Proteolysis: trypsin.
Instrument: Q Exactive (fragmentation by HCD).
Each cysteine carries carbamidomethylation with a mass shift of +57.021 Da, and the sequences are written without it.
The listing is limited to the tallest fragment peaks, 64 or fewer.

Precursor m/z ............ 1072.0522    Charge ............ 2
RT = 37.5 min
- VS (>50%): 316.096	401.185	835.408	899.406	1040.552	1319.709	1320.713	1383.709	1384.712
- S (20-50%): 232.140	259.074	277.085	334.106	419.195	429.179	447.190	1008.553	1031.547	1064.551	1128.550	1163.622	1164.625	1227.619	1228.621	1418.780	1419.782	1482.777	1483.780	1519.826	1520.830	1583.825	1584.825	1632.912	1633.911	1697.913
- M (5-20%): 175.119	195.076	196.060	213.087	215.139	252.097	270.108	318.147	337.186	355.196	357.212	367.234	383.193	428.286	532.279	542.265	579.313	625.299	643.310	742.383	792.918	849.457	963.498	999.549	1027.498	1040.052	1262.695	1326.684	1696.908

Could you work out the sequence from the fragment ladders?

The precursor appears at m/z 1072.0522 with charge 2+; its neutral mass is 2142.090 Da.

y ladder as read from the C-terminus, with water plus a proton (19.018) as the base:
y1 175.119: +156.101 = R
y2 232.140: +57.021 = G
y(n) 899.406: +667.266 = unidentified residues
y(n) 1027.498: +128.092 = K
y(n) 1128.550: +101.052 = T
y(n) 1227.619: +99.069 = V
y(n) 1326.684: +99.065 = V
y(n) 1383.709: +57.025 = G
y(n) 1482.777: +99.068 = V
y(n) 1583.825: +101.048 = T
y(n) 1696.908: +113.083 = L/I
Final y -> MH+: 446.19 = unidentified residues

With a proton (1.007) as the starting point, the b ladder from the N-terminus reads:
b2 277.085: +276.078 = possibly E + M(+15.99)
b3 334.106: +57.021 = G
b4 447.190: +113.084 = L/I

Reading, N- to C-terminus: <gap 276.078>GLLTVGVVTK<gap 667.266>GR (unresolved stretches are given as masses). Mass does not tell L from I, so L stands for either.

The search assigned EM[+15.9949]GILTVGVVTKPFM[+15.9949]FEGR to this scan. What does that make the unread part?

276.078: EM[+15.9949], 276.078 by calculation
667.266: PFM[+15.9949]FE, 667.268 by calculation
Peptide mass: 2142.085 Da (calculated).

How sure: secure, 99%
Peak identities: [(175.12, "y1"), (213.09, "b2-CH4SO"), (232.14, "y2"), (259.07, "b2-H2O"), (270.11, "b3-CH4SO"), (277.09, "b2"), (316.10, "b3-H2O"), (318.15, "internal M[+15.9949]GI"), (334.11, "b3"), (357.21, "internal TVGV"), (383.19, "b4-CH4SO"), (419.20, "a4"), (428.29, "internal VVTK"), (429.18, "b4-H2O"), (447.19, "b4"), (542.27, "b5-H2O"), (643.31, "b6-H2O"), (742.38, "b7-H2O"), (835.41, "y7-CH4SO"), (899.41, "y7"), (963.50, "y8-CH4SO"), (1027.50, "y8"), (1040.05, "prec-CH4SO++"), (1064.55, "y9-CH4SO"), (1128.55, "y9"), (1163.62, "y10-CH4SO"), (1164.63, "y10-CH4SO M+1"), (1227.62, "y10"), (1228.62, "y10 M+1"), (1262.70, "y11-CH4SO"), (1319.71, "y12-CH4SO"), (1320.71, "y12-CH4SO M+1"), (1326.68, "y11"), (1383.71, "y12"), (1384.71, "y12 M+1"), (1418.78, "y13-CH4SO"), (1419.78, "y13-CH4SO M+1"), (1482.78, "y13"), (1483.78, "y13 M+1"), (1519.83, "y14-CH4SO"), (1520.83, "y14-CH4SO M+1"), (1583.83, "y14"), (1584.83, "y14 M+1"), (1632.91, "y15-CH4SO"), (1633.91, "y15-CH4SO M+1"), (1696.91, "y15"), (1697.91, "y15 M+1")]